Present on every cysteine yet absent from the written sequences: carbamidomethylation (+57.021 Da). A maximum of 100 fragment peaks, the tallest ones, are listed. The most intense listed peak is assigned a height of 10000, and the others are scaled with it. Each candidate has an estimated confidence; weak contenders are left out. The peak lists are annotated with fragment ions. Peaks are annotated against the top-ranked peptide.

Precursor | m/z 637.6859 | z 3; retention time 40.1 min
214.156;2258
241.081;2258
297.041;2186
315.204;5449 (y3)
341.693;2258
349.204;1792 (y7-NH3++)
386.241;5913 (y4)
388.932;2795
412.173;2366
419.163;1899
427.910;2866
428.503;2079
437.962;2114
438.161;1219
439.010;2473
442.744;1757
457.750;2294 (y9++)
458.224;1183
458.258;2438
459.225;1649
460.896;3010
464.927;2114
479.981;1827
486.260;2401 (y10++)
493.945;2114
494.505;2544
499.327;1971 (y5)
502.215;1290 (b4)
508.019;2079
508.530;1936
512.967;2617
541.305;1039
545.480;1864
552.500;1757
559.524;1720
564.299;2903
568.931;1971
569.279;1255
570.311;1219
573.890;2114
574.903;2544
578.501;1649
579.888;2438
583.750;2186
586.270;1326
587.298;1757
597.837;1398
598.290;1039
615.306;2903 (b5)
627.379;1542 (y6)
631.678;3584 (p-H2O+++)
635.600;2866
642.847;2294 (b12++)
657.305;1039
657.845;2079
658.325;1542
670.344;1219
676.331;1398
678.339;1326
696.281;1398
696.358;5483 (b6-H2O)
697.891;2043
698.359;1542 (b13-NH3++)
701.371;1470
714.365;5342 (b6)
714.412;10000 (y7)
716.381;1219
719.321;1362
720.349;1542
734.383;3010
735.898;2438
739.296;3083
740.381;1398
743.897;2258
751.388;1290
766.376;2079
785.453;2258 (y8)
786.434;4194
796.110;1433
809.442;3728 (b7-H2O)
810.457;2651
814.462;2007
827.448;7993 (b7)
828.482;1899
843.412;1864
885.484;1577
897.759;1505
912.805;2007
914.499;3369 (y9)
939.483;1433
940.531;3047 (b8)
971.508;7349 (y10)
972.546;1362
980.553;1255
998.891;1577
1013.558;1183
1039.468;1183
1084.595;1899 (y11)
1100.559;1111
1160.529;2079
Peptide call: EKDELVILGEASQLAPAK (0.99)
PTMs: none
Molecular formula: C84H143N21O29
Calculated monoisotopic mass: 1910.0361 Da
Precursor error: -0.1 ppm
Share of listed intensity explained: 36%
Backbone bonds with an ion: 12 of 17
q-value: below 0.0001
Protein match: Uncharacterized protein (BruAb1_1798, Q57B70)
Protein's organism: Brucella abortus
Order not fixed by the main ion series: E1-E4, P16-K18

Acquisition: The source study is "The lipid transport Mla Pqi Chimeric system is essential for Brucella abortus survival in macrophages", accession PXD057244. Material from Brucella abortus was analysed. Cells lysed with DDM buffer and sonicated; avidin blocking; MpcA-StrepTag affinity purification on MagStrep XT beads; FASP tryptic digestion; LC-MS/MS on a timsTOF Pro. Sample conditions: material: cell lysate; extract: Strep-tag affinity pull-down of MpcA (MagStrep XT beads). The digest was prepared with trypsin. Spectrometer: timsTOF Pro.